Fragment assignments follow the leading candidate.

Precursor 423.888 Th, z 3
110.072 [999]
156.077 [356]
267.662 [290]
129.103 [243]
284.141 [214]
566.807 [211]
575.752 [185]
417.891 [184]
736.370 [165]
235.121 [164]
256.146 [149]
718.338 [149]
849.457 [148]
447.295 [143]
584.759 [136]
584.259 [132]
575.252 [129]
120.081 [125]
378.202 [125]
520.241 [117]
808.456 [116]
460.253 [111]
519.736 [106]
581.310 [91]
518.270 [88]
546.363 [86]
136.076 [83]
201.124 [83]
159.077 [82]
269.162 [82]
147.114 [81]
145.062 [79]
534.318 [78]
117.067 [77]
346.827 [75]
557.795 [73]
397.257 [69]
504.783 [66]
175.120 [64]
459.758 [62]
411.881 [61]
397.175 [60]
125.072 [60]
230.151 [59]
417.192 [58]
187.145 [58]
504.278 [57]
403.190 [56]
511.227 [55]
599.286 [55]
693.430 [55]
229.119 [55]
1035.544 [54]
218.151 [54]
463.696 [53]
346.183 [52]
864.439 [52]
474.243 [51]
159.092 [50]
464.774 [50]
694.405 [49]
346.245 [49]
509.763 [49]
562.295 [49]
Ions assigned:
y1: 156.08
y2: 269.16
y3: 397.26
y4: 534.32
y4++: 267.66
y6: 736.37
y7: 849.46
y8: 1035.54
y8++: 518.27
y9++: 566.81
y9+++: 378.20
b2: 235.12
b9++: 557.80
y8-NH3++: 509.76
b3-H2O: 403.19
b6-H2O: 718.34
p-H2O+++: 417.89
int(LS): 201.12
int(PW-CO): 256.15
int(PW): 284.14
int(PWLSD): 599.29
H immonium: 110.07
W immonium: 159.09
Suggested sequence: HPWLSDHKLH
Assignment confidence: 0.99
Molecular formula: C59H84N18O14; Calculated mass: 1268.6414 Da; Explained intensity: 53%; Protein's organism: Homo sapiens; Precursor neutral mass: 1268.642 Da; Residues whose order the peaks leave open: S5-D6

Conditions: The sample was prepared from Homo sapiens. For these spectra the fragmentation method was HCD.